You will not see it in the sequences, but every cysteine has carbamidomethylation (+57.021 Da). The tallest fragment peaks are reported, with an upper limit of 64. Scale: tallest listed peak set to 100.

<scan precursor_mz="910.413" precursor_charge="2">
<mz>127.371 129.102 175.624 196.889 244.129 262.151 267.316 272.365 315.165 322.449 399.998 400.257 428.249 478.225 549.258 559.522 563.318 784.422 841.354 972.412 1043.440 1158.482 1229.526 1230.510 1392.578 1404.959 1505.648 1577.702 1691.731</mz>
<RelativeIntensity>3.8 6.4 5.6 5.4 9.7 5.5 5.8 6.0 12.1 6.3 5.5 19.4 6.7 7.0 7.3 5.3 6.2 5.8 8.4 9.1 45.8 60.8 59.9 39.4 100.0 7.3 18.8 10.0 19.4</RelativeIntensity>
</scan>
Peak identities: y2 (262.151), y4 (478.225), y5 (549.258), y7 (841.354), y8 (972.412), y9 (1043.440), y10 (1158.482), y11 (1229.526), y12 (1392.578), y13 (1505.648), y15 (1691.731), b2 (244.129), b3 (315.165), b4 (428.249), a4 (400.257)
Best match: KDALYADAMEYASESR
Reliability: secure
PTMs: none | Elemental formula: C77H118N20O29S | Calculated mass: 1818.8094 Da | Intensity explained: 77% | Cleavages seen: 12 of 15

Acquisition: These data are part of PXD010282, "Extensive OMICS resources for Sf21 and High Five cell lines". Species in the dataset: Spodoptera frugiperda and Trichoplusia ni. Sample details: strain: High Five; material: cells; extract: tryptic peptides, high pH reversed-phase prefractionated; method: MaxQuant Andromeda peak list, HCD FTMS. The protease here was trypsin. Fragment m/z values are singly charged equivalents where a charge could be assigned, and as recorded otherwise.